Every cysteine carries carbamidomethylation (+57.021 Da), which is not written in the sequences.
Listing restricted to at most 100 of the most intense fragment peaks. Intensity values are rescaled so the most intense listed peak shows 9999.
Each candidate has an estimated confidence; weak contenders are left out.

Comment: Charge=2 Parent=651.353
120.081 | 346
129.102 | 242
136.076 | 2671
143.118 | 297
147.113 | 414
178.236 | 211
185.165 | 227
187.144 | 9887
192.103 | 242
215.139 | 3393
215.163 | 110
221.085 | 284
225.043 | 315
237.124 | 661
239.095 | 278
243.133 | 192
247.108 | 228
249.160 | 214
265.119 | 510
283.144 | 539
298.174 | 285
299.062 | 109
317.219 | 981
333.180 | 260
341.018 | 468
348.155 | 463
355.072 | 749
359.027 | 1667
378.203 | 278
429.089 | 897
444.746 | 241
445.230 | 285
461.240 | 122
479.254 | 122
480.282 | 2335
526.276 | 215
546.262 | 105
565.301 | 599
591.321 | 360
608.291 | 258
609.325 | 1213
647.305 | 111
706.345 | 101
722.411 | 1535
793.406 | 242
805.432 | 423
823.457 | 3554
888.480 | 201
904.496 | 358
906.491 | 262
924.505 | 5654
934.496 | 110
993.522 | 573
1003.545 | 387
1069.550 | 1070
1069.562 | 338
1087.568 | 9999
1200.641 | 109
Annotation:
m/z 147.113: y1
m/z 317.219: y3
m/z 480.282: y4
m/z 609.325: y5
m/z 722.411: y6
m/z 823.457: y7
m/z 924.505: y8
m/z 1087.568: y9
m/z 215.139: b2
m/z 378.203: b3
m/z 479.254: b4
m/z 129.102: y1-18
m/z 906.491: y8-18
m/z 1069.562: y9-18
m/z 461.240: b4-18
m/z 187.144: a2
m/z 237.124: int. YT-28
m/z 243.133: int. LE
m/z 247.108: int. YT-18
m/z 265.119: int. YT
m/z 445.230: int. TTLE
m/z 136.076: Imm-Y
Likeliest peptide: TLYTTLEYGLK
Assignment confidence: 0.99
Mods: none | Calculated mass: 1300.6915 Da | Bonds covered: 8 of 10 | Organism: Trichoplusia ni | Measured neutral mass: 1300.691 Da

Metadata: Species listed for the study: Spodoptera frugiperda and Trichoplusia ni. Conditions of this sample: strain: High Five; material: cells; extract: tryptic peptides, high pH reversed-phase prefractionated; method: MaxQuant Andromeda peak list, HCD FTMS. Digestion protease: trypsin. These are deconvoluted peaks, so an ion of higher charge, the precursor included, can appear at its 1+ m/z.